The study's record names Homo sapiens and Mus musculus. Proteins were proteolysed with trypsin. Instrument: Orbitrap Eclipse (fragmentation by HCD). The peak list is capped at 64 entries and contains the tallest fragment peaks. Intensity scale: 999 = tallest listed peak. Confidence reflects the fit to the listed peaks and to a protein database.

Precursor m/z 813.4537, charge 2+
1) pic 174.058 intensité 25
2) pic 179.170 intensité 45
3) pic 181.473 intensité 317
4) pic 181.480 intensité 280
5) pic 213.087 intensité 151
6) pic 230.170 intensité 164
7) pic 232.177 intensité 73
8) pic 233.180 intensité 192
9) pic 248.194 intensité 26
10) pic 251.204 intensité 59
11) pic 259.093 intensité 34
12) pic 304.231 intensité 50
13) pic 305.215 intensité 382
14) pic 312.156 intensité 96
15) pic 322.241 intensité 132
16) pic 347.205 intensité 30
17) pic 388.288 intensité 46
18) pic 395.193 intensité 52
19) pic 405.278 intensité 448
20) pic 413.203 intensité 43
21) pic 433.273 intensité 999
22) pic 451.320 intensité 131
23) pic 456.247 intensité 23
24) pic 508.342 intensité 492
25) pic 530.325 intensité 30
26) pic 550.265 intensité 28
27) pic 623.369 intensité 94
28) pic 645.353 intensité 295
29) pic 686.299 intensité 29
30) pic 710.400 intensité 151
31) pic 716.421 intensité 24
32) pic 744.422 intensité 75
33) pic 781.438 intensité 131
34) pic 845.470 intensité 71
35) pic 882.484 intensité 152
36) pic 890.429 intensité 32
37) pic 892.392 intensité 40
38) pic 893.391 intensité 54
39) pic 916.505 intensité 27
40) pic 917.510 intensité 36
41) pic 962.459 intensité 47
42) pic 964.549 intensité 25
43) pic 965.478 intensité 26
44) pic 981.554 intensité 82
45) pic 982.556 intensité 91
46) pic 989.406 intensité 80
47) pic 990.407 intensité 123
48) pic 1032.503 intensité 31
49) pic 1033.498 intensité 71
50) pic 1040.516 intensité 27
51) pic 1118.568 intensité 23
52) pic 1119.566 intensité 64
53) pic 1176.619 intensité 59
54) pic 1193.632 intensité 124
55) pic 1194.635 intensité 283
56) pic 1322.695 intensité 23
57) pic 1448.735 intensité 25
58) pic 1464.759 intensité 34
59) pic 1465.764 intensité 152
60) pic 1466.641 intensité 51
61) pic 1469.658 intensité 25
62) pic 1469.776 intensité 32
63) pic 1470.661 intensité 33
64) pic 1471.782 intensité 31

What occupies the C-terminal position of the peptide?
Residue: lysine (K).

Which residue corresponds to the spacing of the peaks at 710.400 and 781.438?
The gap is 71.038, which matches alanine (A), residue mass 71.037.

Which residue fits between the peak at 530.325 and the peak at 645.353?
The observed gap, 115.028, agrees with the residue mass of aspartate (D), 115.027.

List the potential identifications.
(tmtpro)-QPDVTASDGK(tmtpro) [99%]

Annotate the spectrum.
213.087 is internal PD | 305.215 is whole tag | 312.156 is internal PDV | 405.278 is a1 | 413.203 is internal PDVT | 433.273 is b1 | 451.320 is y1 | 508.342 is y2 | 530.325 is b2 | 623.369 is y3 | 645.353 is b3 | 710.400 is y4 | 716.421 is a4 | 744.422 is b4 | 781.438 is y5 | 845.470 is b5 | 882.484 is y6 | 916.505 is b6 | 981.554 is y7 | 982.556 is y7 13C | 1118.568 is b8 | 1193.632 is y9

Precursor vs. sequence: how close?
Taking 813.4531 as the calculated m/z, the error equals +0.7 ppm.

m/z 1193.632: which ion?
Identity of m/z 1193.632: y9 - the last 9 residues (PDVTASDGK), charge 1+.

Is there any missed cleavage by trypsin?
None present.